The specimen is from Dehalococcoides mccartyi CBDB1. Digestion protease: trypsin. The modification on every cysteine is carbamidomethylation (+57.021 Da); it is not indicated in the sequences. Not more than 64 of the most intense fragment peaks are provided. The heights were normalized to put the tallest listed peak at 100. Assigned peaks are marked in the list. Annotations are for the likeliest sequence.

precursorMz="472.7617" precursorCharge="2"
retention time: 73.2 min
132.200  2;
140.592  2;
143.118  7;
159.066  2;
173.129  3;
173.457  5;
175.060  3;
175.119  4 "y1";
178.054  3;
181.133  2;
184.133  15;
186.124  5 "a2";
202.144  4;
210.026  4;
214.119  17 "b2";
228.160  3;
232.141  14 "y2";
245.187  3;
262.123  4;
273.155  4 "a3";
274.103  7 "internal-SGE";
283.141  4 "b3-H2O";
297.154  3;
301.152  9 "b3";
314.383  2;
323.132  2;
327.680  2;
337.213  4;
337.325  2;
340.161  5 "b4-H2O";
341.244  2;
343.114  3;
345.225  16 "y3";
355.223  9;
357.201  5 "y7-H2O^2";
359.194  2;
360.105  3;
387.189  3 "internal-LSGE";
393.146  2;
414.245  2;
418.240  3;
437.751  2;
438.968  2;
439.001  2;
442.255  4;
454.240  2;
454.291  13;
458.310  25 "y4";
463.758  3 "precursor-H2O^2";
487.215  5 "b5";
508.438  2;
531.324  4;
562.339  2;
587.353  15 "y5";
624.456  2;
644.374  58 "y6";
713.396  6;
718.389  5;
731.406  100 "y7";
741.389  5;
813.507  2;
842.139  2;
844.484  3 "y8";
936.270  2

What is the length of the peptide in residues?
9 residues.

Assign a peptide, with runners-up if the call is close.
1. [Carbamyl]-GLSGEILGR | 85%

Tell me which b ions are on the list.
b2, b3 and b5.

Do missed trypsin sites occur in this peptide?
No missed cleavages.